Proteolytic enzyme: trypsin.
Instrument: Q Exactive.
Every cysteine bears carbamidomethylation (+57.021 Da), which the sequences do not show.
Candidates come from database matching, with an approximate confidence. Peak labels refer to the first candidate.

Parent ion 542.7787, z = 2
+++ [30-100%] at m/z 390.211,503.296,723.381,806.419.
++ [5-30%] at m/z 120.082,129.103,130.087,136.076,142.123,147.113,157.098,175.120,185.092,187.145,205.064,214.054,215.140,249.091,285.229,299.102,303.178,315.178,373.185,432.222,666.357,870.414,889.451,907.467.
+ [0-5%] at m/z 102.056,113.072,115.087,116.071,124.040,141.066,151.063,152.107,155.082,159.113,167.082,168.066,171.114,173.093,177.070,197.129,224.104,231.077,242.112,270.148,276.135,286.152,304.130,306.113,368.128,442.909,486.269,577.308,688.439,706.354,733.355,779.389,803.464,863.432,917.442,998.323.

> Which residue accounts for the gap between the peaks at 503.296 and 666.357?
Spacing 163.061 -> tyrosine (Y), residue mass 163.063.

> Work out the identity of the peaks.
y1 +R: 175.120
y3 +GA: 303.178
y4 +S: 390.211
y5 +L: 503.296
y6 +Y: 666.357
y7 +G: 723.381
y8 +M(ox): 870.414
b2 +IT: 215.140
y3-NH3: 286.152
y4-NH3: 373.185
y5-NH3: 486.269
y7-NH3: 706.354
y8-CH4SO: 806.419
y9-CH4SO: 907.467
b2-H2O: 197.129
a2: 187.145
int. M(ox)G-CO: 177.070
int. M(ox)G: 205.064
int. TM(ox): 249.091
int. TM(ox)G: 306.113
int. M(ox)GY: 368.128
imm. Y: 136.076

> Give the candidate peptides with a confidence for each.
  ITM(ox)GYLSGAR [0.99]

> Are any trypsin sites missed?
No, none.

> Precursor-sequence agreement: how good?
Expected m/z 542.7764; deviation +4.2 ppm.

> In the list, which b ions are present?
b2.

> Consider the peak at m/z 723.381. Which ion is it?
m/z 723.381 corresponds to y7, i.e. the last 7 residues (GYLSGAR), charge 1+.